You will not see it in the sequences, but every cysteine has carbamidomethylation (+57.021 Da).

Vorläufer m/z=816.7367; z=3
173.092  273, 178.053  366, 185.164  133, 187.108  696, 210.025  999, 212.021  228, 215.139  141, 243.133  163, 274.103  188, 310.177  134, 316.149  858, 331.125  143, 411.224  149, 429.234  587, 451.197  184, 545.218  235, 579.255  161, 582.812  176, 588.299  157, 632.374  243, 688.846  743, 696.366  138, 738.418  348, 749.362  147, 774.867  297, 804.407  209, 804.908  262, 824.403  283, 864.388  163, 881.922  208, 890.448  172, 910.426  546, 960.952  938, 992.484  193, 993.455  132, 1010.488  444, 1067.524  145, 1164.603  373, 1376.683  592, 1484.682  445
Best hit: SVELVTGDVGDPSSLKDAVQGCSK (confidence 99%)
Modifications: only the fixed ones | Explained intensity: 59% | Observed mass: 2447.188 Da | Order taken from the database: S1-V2, G10-D11, P12-L15, A18-V19, G21-K24
Fragment matches: 960.952 y19(2+) | 316.149 b3 | 688.846 y13(2+) | 187.108 b2 | 1376.683 y13 | 429.234 b4 | 910.426 y18(2+) | 1010.488 y20(2+) | 774.867 y15(2+) | 824.403 y16(2+) | 881.922 y17(2+) | 992.484 y9 | 274.103 int. TGD | 451.197 y4 | 243.133 int. EL | 864.388 y8 | 579.255 y5 | 411.224 b4-H2O | 749.362 y7 | 215.139 int. EL-CO

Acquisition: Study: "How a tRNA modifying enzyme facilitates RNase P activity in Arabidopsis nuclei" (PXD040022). This sample is of Nicotiana benthamiana origin. The study examines protein partners of Arabidopsis nuclear RNase P and RNase Z, focusing on the tRNA methyltransferase TRM1A. Tagged Arabidopsis TRM1A (CFP-HA) was transiently expressed in Nicotiana benthamiana leaves, alone or together with FLAG-tagged nuclear RNase Z (TRZ3), and co-purifying proteins were identified by immunoprecipitation and mass spectrometry in triplicate. The sample: material: leaves; extract: immunoprecipitation. The protein sample was treated with trypsin for digestion. The spectra were recorded on Q Exactive.